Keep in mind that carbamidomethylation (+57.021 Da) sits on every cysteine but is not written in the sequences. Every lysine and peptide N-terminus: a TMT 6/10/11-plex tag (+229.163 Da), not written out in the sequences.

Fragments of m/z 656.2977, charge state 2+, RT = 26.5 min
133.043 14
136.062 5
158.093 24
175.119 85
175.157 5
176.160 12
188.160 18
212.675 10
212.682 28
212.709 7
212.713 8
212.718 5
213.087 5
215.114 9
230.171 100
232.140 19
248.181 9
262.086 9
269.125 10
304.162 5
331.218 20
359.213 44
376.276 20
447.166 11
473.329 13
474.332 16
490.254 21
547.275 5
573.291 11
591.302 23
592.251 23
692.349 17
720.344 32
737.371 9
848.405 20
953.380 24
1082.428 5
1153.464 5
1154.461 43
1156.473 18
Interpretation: EMTEQCER
Probability correct: 0.99
Monoisotopic mass: 1310.5798 Da | Matched intensity: 62% | Bond coverage: 7 of 7 | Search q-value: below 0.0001 | From protein: Thyroid hormone receptor interactor 11 (Trip11, B2RY51) | Location: 345-352 | Species: Mus musculus | Neutral mass: 1310.581 Da | Order not fixed by the main ion series: none
Peak assignments: 133.043 (imm(C(cam))), 158.093 (y(1)-NH3), 175.119 (y(1)), 230.171 (whole tag), 304.162 (y(2)), 331.218 (a(1)), 359.213 (b(1)), 447.166 (y(3)-NH3), 490.254 (b(2)), 573.291 (b(3)-H2O), 591.302 (b(3)), 592.251 (y(4)), 692.349 (a(4)), 720.344 (b(4)), 848.405 (b(5)), 953.380 (y(7))

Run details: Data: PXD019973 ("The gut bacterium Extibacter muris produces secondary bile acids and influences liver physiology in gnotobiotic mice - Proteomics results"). Sample organism: Mus musculus. Recorded for this sample: material: liver. Digestion protease: trypsin. Spectra from Q Exactive HF.